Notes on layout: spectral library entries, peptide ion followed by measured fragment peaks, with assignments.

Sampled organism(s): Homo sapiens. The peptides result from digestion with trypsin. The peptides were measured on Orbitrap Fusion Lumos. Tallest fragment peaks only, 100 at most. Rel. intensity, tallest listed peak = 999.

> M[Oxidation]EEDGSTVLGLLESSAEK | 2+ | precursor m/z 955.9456
153.307 178
175.119 192
178.191 522
249.091 220 a2+
277.085 280 b2+
406.128 433 b3+
521.258 503 y5+
582.406 315
650.298 402 y6+
703.355 262
763.382 716 y7+
933.483 903 y9+
1046.576 999 y10+
1145.639 369 y11+
1246.691 415 y12+
1355.712 391
1727.556 286
How sure: 0.99

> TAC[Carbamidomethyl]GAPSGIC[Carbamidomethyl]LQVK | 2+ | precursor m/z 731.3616
127.050 22
129.101 335 y1-H2O+
133.042 159 C(cam) immonium
145.060 24
145.096 83 a2+
147.112 33 y1+
169.096 16
173.091 68 b2+
175.118 54
178.217 16
185.091 17
186.123 49
198.086 18
203.065 17
212.102 30
218.058 149
224.102 25 internal-PSG-H2O
226.082 14
230.113 19
231.060 29
232.074 49
233.128 28
235.085 49
242.113 18 internal-PSG
244.076 15
246.180 34 y2+
261.123 28
274.121 20
283.140 130
289.096 321 internal-AC[Carbamidomethyl]G
299.135 45
301.150 71
315.112 35 b3-H2O+
317.091 26
327.203 25
331.142 22 internal-GIC[Carbamidomethyl]
332.141 19
333.123 35 b3+
352.158 17
355.198 36 internal-PSGI
356.231 17 y3-H2O+
357.213 21 y3-NH3+
359.138 45
360.134 22 internal-AC[Carbamidomethyl]GA
360.191 41
372.133 79 b4-H2O+
374.238 33 y3+
390.144 67 b4+
398.152 30
402.180 52 internal-C[Carbamidomethyl]LQ
403.108 20
408.149 18
415.176 34
416.164 36
433.186 38 a5+
441.245 38
443.170 86 b5-H2O+
458.272 129
461.181 49 b5+
465.772 40
487.238 13
487.323 45 y4+
495.184 20
501.273 102 y9++
513.195 31
515.229 49 internal-PSGIC[Carbamidomethyl]
529.817 19
531.201 19
558.336 23
571.355 91
600.317 31
615.845 23
616.346 26
628.311 58 internal-PSGIC[Carbamidomethyl]L
643.288 14
644.288 15
645.332 29
647.353 122 y5+
670.424 70
721.869 20
722.361 28 parent-H2O++
728.378 16
739.356 16
756.372 102
760.439 25 y6+
817.458 79 y7+
827.433 14
833.488 59
837.409 14
855.437 92
891.483 15
904.490 97 y8+
913.511 17
930.539 873
983.523 37 y9-H2O+
985.513 14
1001.543 999 y9+
1072.583 67 y10+
1129.601 162 y11+
1289.636 41 y12+
How sure: 0.99

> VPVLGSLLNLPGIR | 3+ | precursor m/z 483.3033
126.191 40
136.075 45
155.135 43
157.132 55
169.133 52 a2+
175.118 110 y1+
178.219 162
181.200 45
197.129 87 b2+
200.103 64
221.643 147 y4++
228.135 58 internal-LN
241.156 63
269.149 92
271.138 95
284.199 53
313.182 63
345.224 113 y3+
368.459 57
425.253 81 y4-NH3+
442.277 999 y4+
535.321 81 b6-H2O+
549.331 79
553.328 62 b6+
555.356 104 y5+
567.352 96 internal-PVLGSL
648.396 108 b7-H2O+
666.422 131 b7+
669.405 277 y6+
893.549 105 b9+
How sure: 0.99

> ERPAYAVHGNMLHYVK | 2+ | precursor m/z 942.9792
175.119 119
178.215 486
180.944 97
269.123 194 b2-NH3+
286.151 245 b2+
301.127 227 internal-HY
376.106 162
409.245 362 y3+
416.261 212
531.291 183
546.302 306 y4+
548.271 335 b10++
599.786 191
609.217 144
613.790 248 b11++
614.290 264 b11++ 13C
670.330 305 b12++
688.342 179 b6+
716.329 150
723.453 361
724.860 382
738.860 942 b13++
787.419 184 b7+
806.401 284
806.891 203
813.894 201
820.387 715 b14++
869.925 479 b15++
878.428 145
924.444 197
925.438 400
933.433 321
933.940 999
956.444 202
988.457 151
989.467 312
1008.501 354
1098.533 164 y9+
1145.561 610
1163.562 160
1198.572 169
1258.655 310
1311.654 497 a12+
1339.657 825 b12+
1476.692 285 b13+
1599.798 167 y14+
1600.781 154
How sure: 0.99